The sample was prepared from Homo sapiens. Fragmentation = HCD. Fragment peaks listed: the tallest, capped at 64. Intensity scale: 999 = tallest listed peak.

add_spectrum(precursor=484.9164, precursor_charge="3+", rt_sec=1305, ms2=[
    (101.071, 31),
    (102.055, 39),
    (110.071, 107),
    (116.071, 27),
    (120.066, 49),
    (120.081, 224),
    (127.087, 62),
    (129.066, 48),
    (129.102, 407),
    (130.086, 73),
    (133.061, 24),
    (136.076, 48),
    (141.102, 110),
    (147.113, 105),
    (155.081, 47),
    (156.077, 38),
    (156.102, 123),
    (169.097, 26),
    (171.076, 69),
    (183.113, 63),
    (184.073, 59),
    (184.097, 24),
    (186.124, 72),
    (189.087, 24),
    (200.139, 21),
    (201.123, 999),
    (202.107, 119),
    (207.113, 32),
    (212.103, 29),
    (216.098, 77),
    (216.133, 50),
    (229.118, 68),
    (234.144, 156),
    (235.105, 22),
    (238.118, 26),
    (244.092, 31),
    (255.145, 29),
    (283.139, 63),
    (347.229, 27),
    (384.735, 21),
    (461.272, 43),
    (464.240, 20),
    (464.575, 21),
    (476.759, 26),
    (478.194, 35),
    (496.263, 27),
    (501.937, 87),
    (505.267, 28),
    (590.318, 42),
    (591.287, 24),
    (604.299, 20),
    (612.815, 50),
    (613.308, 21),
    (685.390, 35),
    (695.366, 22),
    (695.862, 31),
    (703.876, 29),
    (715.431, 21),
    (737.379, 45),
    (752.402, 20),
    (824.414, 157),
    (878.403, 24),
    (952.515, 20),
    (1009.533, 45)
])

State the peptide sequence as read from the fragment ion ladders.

Precursor m/z 484.9164 at 3+ works out to 1451.727 Da neutral mass.

The y-ion series, read from the C-terminus, with a start of 19.018 (water plus a proton):
y1 147.113: +128.095 = K
y2 234.144: +87.031 = S
y3 347.229: +113.085 = L/I
y4 461.272: +114.043 = N
y5 590.318: +129.046 = E
y6 737.379: +147.061 = F
y7 824.414: +87.035 = S
y8 952.515: +128.101 = K
y9 1009.533: +57.018 = G
Last y -> MH+ (whole peptide): 443.20 = a gap that this step does not resolve

Combined: (443.20 Da)GKSFENLSK. These steps give only the mass of each gap. L is written for L/I.

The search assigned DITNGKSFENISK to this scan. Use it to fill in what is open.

443.20: DITN, 443.202 by calculation
The whole peptide comes to 1451.726 Da, against 1451.727 measured.

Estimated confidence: very high
What each peak is: Imm-E at 102.055, Imm-F at 120.081, y1-H2O at 129.102, y1-NH3 at 130.086, y1 at 147.113, internal GK at 186.124, a2 at 201.123, internal TN at 216.098, y2-H2O at 216.133, b2 at 229.118, y2 at 234.144, internal EN at 244.092, y3 at 347.229, y4 at 461.272, y8++ at 476.759, internal SFEN at 478.194, y9-H2O++ at 496.263, y9++ at 505.267, y5 at 590.318, y11-NH3++ at 604.299, y11++ at 612.815, y6 at 737.379, y7 at 824.414, y8 at 952.515, y9 at 1009.533